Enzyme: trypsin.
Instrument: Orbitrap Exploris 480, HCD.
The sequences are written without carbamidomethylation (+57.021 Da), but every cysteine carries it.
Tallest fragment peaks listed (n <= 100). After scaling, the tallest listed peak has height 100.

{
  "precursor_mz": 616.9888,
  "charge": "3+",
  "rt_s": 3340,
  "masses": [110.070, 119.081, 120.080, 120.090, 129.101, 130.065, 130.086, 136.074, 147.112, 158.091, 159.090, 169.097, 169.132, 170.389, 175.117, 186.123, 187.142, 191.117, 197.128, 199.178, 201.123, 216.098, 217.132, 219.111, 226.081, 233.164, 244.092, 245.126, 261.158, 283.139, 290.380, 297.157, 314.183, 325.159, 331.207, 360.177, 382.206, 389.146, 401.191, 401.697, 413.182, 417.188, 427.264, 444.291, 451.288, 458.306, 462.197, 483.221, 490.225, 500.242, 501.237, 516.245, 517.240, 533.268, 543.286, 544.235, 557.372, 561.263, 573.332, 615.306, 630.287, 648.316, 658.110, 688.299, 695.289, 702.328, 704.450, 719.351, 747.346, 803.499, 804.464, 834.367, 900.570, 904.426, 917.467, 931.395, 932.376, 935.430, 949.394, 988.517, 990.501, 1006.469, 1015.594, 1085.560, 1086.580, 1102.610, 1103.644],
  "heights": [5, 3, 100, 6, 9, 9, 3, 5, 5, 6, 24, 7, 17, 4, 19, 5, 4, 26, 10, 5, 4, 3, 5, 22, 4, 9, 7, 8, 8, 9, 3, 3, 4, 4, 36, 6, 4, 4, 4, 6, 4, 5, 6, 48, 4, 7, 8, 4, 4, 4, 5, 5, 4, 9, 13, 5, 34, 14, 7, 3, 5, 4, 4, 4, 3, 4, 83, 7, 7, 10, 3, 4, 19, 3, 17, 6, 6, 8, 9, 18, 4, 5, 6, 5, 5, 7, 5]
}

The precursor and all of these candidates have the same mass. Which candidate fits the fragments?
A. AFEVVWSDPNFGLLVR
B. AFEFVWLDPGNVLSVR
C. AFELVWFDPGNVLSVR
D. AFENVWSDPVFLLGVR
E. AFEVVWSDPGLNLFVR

Final answer: D, AFENVWSDPVFLLGVR. Counting the matched b and y ions gives 4 for A, 2 for B, 2 for C, 15 for D and 2 for E.

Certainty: 99%
Ions assigned:
120.080: imm. F
158.091: y1-NH3
159.090: imm. W
169.132: int(PV-CO)
175.117: y1
191.117: a2
197.128: int(PV)
216.098: int(EN-CO)
219.111: b2
226.081: int(EN-H2O)
233.164: int(FL-CO)
244.092: int(EN)
261.158: int(FL)
314.183: y3-NH3
331.207: y3
389.146: int(WSD)
427.264: y4-NH3
444.291: y4
462.197: b4
490.225: int(FENV)
533.268: a5
544.235: b5-NH3
557.372: y5
561.263: b5
704.450: y6
719.351: a6
747.346: b6
803.499: y7
834.367: b7
900.570: y8
931.395: b8-H2O
932.376: b8-NH3
949.394: b8
1015.594: y9
1102.610: y10